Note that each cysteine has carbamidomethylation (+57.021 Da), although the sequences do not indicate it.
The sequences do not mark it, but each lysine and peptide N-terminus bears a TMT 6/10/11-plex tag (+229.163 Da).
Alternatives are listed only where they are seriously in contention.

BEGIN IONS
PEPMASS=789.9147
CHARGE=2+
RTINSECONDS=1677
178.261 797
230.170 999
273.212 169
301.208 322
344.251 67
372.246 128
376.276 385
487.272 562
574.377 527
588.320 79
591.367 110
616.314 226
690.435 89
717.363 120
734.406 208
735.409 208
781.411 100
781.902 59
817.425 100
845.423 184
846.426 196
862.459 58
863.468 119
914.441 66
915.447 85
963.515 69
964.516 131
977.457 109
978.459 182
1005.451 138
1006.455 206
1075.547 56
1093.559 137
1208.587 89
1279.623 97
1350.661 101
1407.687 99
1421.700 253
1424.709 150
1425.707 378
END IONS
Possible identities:
1. AADETQCPTK - firm, 99%
Elemental formula: C60[13C]8H113N15[15N]2O23S; Calculated monoisotopic mass: 1577.8125 Da; Error: +1.5 ppm; Explained intensity: 57%; Bonds covered: 8 of 9; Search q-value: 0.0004; From protein: DNA ligase (Lig3, G3GTU1); Position in protein: 928-937; Taxon: Cricetulus griseus; Observed mass: 1577.815 Da
Peaks accounted for:
cleaved tag 230.170
a1 273.212
b1 301.208
a2 344.251
b2 372.246
y1 376.276
b3 487.272
y3 574.377
a4 588.320
b4 616.314
b5 717.363
y4 734.406
a6 817.425
b6 845.423
b6 iso1 846.426
y5 862.459
y6 963.515
a7 977.457
b7 1005.451

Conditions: Organism(s): Cricetulus griseus. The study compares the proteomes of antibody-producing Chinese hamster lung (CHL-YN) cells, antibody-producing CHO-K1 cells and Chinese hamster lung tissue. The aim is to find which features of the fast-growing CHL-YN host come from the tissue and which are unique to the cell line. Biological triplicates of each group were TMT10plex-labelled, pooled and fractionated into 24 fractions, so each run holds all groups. The protease used was trypsin. These are HCD spectra acquired on Orbitrap Fusion Lumos.